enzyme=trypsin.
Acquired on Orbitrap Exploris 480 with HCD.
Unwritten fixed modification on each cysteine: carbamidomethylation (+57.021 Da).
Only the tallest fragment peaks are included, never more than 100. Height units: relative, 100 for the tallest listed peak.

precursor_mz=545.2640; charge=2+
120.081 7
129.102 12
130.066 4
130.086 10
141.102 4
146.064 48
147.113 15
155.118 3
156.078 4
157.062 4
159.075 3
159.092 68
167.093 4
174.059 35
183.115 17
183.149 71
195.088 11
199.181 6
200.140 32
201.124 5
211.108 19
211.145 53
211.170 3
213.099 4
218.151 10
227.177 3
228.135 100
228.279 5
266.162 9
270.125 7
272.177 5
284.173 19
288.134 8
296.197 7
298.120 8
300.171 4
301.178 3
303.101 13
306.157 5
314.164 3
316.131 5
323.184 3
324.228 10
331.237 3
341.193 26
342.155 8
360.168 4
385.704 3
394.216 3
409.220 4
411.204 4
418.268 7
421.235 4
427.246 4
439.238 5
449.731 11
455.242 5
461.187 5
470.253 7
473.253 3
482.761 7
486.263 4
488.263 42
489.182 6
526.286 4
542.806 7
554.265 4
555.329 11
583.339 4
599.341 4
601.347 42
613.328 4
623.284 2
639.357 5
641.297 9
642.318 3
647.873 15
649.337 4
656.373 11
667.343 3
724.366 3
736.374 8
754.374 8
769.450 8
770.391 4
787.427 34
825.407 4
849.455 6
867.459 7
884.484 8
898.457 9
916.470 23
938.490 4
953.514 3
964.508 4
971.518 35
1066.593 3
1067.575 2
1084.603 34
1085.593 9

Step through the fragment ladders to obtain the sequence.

The precursor has m/z 545.2640 and charge 2+, which gives a neutral mass of 1088.513 Da.

The y series goes from the C-terminus, and its starting value is water plus a proton (19.018):
y1 147.113: +128.095 = K
y2 284.173: +137.060 = H
y3 341.193: +57.020 = G
y4 488.263: +147.070 = F
y5 601.347: +113.084 = L/I
y6 787.427: +186.080 = W
y7 916.470: +129.043 = E
Subtracting the last y ion from MH+: 173.05 = M with the terminal +42.01

b series, N-terminal residue first, counted from a proton (1.007):
b1 174.059: +173.052 = M with the terminal +42.01
b2 303.101: +129.042 = E
b3 489.182: +186.081 = W

We match the spectrum to (+42.01)-MEWLFGHK, calculated mass 1088.511 Da. The steps do not tell L from I, so the letters chosen there are not shown by the ladders.

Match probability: 0.99
Fragment matches:
120.08  F immonium
129.10  y1-H2O
130.09  y1-NH3
146.06  a1
147.11  y1
159.09  W immonium
174.06  b1
266.16  y2-H2O
284.17  y2
301.18  y5++
303.10  b2
323.18  y3-H2O
341.19  y3
342.16  internal FGH
385.70  y6-NH3++
394.22  y6++
449.73  y7-H2O++
455.24  internal LFGH
461.19  a3
470.25  y4-H2O
488.26  y4
489.18  b3
601.35  y5
787.43  y6
898.46  y7-H2O
916.47  y7
Further peaks fit a co-eluting peptide: INIPLLSDLTHSIAK (3+), giving y2 218.15, b2 228.14, y3 331.24, y4 418.27, y5 555.33, y6 656.37, y8 884.48, y9 971.52, y10 1084.60